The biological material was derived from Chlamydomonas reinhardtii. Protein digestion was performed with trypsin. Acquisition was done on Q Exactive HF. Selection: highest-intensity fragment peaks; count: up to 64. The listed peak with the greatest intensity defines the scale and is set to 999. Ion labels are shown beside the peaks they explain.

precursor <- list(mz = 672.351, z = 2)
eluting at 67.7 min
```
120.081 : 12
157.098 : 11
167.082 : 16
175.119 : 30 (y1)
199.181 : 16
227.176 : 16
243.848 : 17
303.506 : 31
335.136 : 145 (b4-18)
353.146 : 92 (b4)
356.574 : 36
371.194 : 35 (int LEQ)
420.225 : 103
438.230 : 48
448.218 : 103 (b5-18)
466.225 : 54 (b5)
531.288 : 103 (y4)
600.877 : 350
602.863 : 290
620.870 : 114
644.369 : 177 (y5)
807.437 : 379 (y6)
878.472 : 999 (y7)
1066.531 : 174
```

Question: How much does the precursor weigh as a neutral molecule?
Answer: 1342.687 Da, from (m/z − 1.00728) × 2.

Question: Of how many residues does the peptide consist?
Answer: 12 amino acid residues.

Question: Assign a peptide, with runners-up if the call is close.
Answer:
1. (pyro)-QGPSLAYLEQVR (prob. 0.99)

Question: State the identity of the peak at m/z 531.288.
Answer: m/z 531.288: y4, the last 4 residues (EQVR), charge 1+.